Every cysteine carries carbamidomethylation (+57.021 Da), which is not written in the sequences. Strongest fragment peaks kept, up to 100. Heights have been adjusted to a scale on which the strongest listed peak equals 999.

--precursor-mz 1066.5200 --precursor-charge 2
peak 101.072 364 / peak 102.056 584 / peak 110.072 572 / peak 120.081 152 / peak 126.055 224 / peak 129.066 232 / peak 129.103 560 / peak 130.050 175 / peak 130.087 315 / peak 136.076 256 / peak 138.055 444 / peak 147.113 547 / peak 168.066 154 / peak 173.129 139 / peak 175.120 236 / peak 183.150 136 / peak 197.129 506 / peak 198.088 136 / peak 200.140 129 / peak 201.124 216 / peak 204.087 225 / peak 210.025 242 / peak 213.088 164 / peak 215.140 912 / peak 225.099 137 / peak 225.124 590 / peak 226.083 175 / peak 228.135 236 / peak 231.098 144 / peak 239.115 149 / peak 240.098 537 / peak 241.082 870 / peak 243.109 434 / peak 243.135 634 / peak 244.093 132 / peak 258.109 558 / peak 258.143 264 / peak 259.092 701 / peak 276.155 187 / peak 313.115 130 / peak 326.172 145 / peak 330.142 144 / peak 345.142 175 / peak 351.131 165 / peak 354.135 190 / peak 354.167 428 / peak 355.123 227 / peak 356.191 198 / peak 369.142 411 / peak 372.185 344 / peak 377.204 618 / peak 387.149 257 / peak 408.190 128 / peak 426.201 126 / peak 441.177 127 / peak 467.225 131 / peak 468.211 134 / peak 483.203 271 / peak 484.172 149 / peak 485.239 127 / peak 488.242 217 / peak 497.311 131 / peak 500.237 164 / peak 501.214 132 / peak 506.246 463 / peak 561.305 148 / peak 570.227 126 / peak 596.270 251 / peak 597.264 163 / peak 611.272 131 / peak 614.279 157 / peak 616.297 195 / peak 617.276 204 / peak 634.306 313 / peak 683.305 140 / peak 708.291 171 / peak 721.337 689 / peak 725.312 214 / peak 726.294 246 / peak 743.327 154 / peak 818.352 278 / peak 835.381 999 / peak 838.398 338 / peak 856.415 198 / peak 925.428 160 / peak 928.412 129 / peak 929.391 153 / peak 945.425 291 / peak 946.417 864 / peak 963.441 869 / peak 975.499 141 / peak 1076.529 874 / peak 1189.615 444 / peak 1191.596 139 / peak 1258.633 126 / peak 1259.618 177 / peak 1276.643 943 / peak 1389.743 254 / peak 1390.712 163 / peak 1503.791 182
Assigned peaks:
Imm-Q 101.072
a(1)+ 102.056
y(1)-H2O+ 129.103
y(1)-NH3+ 130.087
y(1)+ 147.113
internal-LS-CO 173.129
internal-NL-CO 200.140
internal-LS 201.124
internal-ET-H2O 213.088
a(2)+ 215.140
b(2)-H2O+ 225.124
internal-NL 228.135
internal-ET 231.098
internal-EQ-H2O 240.098
internal-EE-H2O 241.082
internal-QN 243.109
b(2)+ 243.135
internal-EQ 258.109
y(2)-H2O+ 258.143
internal-EE 259.092
y(2)+ 276.155
internal-QNS 330.142
internal-SQE 345.142
b(3)-H2O+ 354.167
internal-QNL 356.191
y(3)+ 377.204
b(4)-H2O+ 483.203
internal-EQNL 485.239
y(4)-H2O+ 488.242
internal-LEEQ 500.237
b(4)+ 501.214
y(4)+ 506.246
b(5)-H2O+ 611.272
y(5)-H2O+ 616.297
y(5)-NH3+ 617.276
y(5)+ 634.306
y(6)+ 721.337
b(6)-H2O+ 725.312
b(6)-NH3+ 726.294
b(6)+ 743.327
y(7)-NH3+ 818.352
y(7)+ 835.381
b(7)-H2O+ 838.398
b(7)+ 856.415
b(8)-H2O+ 925.428
y(8)-H2O+ 945.425
y(8)-NH3+ 946.417
y(8)+ 963.441
y(9)+ 1076.529
y(10)+ 1189.615
y(11)-H2O+ 1258.633
y(11)-NH3+ 1259.618
y(11)+ 1276.643
y(12)+ 1389.743
y(13)+ 1503.791
Possible identities:
1) ELEEQNLSLIQNSQETEK (very strong)
Mods: none; Calculated mass: 2131.0281 Da; Precursor error: -1.2 ppm; Bond coverage: 15 of 17; Species: Homo sapiens; Measured neutral mass: 2131.025 Da; Order not fixed by the main ion series: E1-L2

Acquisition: Sample species: Homo sapiens. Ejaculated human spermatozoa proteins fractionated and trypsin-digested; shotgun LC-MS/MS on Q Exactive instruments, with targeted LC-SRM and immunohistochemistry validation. Conditions of this sample: material: ejaculated spermatozoa. Proteins were digested with trypsin. Note that fragmentation was by HCD.